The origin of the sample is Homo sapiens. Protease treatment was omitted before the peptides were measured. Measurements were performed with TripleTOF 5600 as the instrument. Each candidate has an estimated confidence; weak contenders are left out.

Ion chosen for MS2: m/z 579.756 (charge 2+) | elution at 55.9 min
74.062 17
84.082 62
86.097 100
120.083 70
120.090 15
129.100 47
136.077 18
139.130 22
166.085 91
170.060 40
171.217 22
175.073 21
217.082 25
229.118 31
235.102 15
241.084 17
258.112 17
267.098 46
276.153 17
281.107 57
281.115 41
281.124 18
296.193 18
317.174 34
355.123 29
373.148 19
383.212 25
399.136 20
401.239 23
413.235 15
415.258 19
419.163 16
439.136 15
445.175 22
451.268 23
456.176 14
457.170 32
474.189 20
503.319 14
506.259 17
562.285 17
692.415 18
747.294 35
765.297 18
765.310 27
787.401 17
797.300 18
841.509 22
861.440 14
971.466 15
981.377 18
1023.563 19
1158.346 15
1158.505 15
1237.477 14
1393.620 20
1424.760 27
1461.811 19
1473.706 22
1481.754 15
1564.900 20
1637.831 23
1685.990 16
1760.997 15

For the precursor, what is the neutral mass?
That works out to 1157.497 Da: (m/z − 1.00728) × 2.

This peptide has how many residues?
The peptide is 10 residues long.

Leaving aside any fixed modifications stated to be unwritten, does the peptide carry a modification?
None.

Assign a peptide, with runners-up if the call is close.
QEDTYGALDF
Probability: 0.99
Alternatives: none in contention

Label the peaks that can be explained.
y1 = 166.085; y2 = 281.115; b2 = 258.112; b4 = 474.189; b7 = 765.310; b2-17 = 241.084; b3-18 = 355.123; b4-18 = 456.176; b7-18 = 747.294; p = 1158.505; imm. L/I = 86.097; imm. F = 120.083; imm. Y = 136.077